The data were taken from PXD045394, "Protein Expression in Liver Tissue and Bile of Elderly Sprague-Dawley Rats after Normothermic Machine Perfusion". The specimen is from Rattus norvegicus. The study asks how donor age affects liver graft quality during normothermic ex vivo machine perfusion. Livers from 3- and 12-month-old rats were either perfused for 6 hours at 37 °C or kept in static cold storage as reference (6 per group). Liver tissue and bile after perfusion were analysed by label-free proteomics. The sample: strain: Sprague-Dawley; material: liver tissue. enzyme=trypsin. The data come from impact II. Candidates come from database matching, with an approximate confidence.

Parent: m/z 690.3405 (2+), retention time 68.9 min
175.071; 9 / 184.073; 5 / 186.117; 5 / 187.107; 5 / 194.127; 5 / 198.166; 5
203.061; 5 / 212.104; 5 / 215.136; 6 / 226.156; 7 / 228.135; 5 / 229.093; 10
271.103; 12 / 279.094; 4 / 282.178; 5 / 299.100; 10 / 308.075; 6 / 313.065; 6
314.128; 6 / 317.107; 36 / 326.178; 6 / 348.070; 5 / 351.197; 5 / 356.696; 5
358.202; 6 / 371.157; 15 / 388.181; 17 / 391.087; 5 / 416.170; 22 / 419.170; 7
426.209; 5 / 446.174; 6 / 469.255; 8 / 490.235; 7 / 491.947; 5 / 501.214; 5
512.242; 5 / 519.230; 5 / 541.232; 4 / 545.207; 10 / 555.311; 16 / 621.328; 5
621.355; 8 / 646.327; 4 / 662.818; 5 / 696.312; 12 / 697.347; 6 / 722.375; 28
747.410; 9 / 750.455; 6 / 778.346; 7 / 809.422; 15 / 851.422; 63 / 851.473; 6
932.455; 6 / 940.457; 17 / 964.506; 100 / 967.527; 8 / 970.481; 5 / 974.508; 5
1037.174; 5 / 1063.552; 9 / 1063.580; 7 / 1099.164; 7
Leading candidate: DSNVIETFDIAR, probability 85%
Monoisotopic mass: 1378.6729 Da
Matched intensity: 47%
Backbone bonds with an ion: 6 of 11
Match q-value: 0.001
Protein's organism: Rattus norvegicus
Fragment matches: 175.071 is a2 | 203.061 is b2 | 299.100 is b3-H2O | 317.107 is b3 | 388.181 is a4 | 416.170 is b4 | 426.209 is y7^2 | 512.242 is b5-NH3 | 621.328 is y5 | 722.375 is y6 | 851.422 is y7 | 964.506 is y8 | 1063.580 is y9